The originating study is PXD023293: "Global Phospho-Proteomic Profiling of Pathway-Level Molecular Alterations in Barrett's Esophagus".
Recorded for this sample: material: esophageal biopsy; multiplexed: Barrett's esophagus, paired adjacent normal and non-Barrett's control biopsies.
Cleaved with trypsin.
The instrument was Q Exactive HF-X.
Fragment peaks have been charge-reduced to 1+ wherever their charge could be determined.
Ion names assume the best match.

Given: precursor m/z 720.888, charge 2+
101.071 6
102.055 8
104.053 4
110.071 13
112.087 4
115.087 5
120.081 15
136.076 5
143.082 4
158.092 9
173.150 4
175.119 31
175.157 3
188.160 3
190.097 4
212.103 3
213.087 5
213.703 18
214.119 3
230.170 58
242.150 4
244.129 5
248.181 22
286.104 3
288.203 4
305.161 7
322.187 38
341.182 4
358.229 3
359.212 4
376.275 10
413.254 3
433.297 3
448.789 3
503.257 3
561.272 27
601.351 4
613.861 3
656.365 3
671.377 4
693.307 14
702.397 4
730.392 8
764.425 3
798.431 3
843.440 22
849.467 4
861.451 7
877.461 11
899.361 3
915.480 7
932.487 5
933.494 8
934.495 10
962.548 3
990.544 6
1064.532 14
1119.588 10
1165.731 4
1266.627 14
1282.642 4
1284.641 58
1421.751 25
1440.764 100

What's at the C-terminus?
Arginine (R).

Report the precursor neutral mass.
From (m/z − 1.00728) × 2 we get 1439.761 Da.

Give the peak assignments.
102.055 → a1
112.087 → R-17 immonium
120.081 → F immonium
158.092 → y1-17
175.119 → y1
230.170 → whole tag
305.161 → y2-17
322.187 → y2
601.351 → b3
656.365 → y8^2
702.397 → a4
730.392 → b4
849.467 → a5
877.461 → b5
962.548 → a6
990.544 → b6
1119.588 → b7
1440.764 → prec

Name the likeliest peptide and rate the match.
{"ENK(+229.16)EFLEFR": "99%"}

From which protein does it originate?
Protein NipSnap homolog 2 (NIPSNAP2, O75323), residues 146 to 154.

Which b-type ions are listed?
b3, b4, b5, b6 and b7.

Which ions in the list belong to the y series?
y1, y2 and y8.